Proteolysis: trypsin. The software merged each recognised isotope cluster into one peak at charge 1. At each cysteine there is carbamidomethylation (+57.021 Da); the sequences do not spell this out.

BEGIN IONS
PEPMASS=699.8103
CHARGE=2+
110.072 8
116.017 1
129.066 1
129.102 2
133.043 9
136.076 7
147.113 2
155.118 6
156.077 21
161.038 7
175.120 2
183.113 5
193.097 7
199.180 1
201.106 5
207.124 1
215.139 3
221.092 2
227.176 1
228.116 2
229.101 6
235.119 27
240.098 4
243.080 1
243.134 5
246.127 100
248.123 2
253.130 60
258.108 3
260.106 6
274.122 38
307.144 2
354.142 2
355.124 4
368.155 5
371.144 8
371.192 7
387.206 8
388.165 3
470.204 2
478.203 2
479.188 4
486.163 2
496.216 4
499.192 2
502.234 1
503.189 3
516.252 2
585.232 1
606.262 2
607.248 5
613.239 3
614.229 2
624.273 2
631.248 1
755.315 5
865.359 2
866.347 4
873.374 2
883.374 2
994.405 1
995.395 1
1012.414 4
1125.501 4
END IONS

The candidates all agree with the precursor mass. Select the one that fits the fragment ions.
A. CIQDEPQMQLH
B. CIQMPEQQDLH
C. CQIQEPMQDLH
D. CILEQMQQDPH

The answer is CILEQMQQDPH, option D.

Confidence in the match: 99%
Assigned peaks: 110.072 Imm-H, 133.043 a1, 156.077 y1, 199.180 int IL-CO, 215.139 int LE-CO, 227.176 int IL, 235.119 y2-H2O, 240.098 int EQ-H2O, 243.134 int LE, 246.127 a2, 253.130 y2, 258.108 int EQ, 260.106 int QM, 274.122 b2, 368.155 y3, 371.192 int LEQ, 387.206 b3, 388.165 int QMQ, 478.203 y4-H2O, 479.188 y4-NH3, 496.216 y4, 502.234 int LEQM, 503.189 int MQQD, 516.252 b4, 606.262 y5-H2O, 607.248 y5-NH3, 624.273 y5, 755.315 y6, 865.359 y7-H2O, 866.347 y7-NH3, 883.374 y7, 994.405 y8-H2O, 995.395 y8-NH3, 1012.414 y8, 1125.501 y9